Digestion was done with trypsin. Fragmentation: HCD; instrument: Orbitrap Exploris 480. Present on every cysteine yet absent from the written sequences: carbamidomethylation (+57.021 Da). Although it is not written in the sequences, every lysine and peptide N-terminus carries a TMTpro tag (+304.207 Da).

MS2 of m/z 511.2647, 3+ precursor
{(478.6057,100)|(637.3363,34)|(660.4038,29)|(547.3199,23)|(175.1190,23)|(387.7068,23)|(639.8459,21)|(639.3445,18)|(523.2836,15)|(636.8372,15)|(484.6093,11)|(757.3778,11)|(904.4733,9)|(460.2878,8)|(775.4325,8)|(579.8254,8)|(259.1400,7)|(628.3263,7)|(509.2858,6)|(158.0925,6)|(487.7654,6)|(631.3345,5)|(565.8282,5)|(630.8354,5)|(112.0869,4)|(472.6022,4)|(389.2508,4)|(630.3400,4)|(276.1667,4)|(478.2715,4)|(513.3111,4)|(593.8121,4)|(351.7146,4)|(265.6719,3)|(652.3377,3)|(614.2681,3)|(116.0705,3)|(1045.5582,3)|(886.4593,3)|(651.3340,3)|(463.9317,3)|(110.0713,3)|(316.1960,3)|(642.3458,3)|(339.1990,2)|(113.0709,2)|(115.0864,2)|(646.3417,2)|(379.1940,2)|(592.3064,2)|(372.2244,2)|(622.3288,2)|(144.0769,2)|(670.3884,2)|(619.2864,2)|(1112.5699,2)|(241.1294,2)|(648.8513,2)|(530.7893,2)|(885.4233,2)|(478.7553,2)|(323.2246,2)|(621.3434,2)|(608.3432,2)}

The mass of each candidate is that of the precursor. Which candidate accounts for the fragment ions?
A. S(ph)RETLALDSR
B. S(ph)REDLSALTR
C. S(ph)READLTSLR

The peptide is S(ph)REDLSALTR (B). b and y ions that find a matching peak: 5 for A, 9 for B and 5 for C.

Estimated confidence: 0.99
Peak assignments: 112.0869 (immonium R-NH3), 158.0925 (y(1)-NH3+), 175.1190 (y(1)+), 259.1400 (y(2)-NH3+), 265.6719 (b(2)-H3PO4++), 276.1667 (y(2)+), 372.2244 (y(3)-NH3+), 387.7068 (b(4)-H3PO4++), 389.2508 (y(3)+), 460.2878 (y(4)+), 478.6057 (p-H3PO4+++), 487.7654 (b(6)-H3PO4++), 523.2836 (b(7)-H3PO4++), 530.7893 (y(9)++), 547.3199 (y(5)+), 579.8254 (b(8)-H3PO4++), 660.4038 (y(6)+), 775.4325 (y(7)+), 886.4593 (y(8)-H2O+), 904.4733 (y(8)+), 1045.5582 (b(7)-H3PO4+)